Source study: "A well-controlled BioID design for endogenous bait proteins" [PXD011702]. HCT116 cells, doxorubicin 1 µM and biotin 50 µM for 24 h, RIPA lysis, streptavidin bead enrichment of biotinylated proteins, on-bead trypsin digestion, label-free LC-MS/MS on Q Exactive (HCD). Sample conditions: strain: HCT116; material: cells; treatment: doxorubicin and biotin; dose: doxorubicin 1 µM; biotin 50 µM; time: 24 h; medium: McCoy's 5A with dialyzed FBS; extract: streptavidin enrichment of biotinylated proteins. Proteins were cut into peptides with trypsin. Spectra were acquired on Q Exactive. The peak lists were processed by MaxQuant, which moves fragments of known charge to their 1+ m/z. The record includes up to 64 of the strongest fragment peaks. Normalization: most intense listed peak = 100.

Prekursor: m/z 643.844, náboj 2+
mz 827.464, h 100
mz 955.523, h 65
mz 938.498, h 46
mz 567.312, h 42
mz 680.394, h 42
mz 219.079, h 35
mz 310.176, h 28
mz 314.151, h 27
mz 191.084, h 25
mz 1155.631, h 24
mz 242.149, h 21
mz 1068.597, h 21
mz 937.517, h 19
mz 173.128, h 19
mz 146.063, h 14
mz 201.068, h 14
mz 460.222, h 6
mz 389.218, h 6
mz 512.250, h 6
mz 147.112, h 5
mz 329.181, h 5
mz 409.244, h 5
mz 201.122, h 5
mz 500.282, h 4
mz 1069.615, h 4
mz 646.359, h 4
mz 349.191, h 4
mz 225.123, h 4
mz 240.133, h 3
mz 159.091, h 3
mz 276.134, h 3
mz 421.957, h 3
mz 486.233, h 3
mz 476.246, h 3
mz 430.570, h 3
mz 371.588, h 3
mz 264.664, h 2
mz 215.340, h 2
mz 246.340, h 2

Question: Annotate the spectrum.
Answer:
- 147.11: y1 +K
- 310.18: y2 +Y
- 409.24: y3 +V
- 567.31: y5 +GT
- 680.39: y6 +L
- 827.46: y7 +F
- 955.52: y8 +Q
- 1068.60: y9 +I
- 1155.63: y10 +S
- 219.08: b2 +MS
- 460.22: b4 +IQ
- 937.52: y8-H2O
- 938.50: y8-NH3
- 201.07: b2-H2O
- 314.15: b3-H2O
- 191.08: a2
- 173.13: int SI-CO
- 201.12: int SI
- 242.15: int IQ
- 276.13: int QF
- 329.18: int SIQ
- 389.22: int IQF
- 476.25: int SIQF

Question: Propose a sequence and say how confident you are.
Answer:
* MSIQFLGTVYK (99%)

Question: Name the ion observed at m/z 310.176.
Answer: m/z 310.176 is identified as y2, representing the last 2 residues (YK), charge 1+.

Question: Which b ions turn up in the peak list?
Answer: b2 and b4.

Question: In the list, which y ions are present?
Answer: y1, y2, y3, y5, y6, y7, y8, y9 and y10.

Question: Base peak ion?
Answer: The peak at m/z 827.464 is the ion y7, which here means the last 7 residues (FLGTVYK), charge 1+.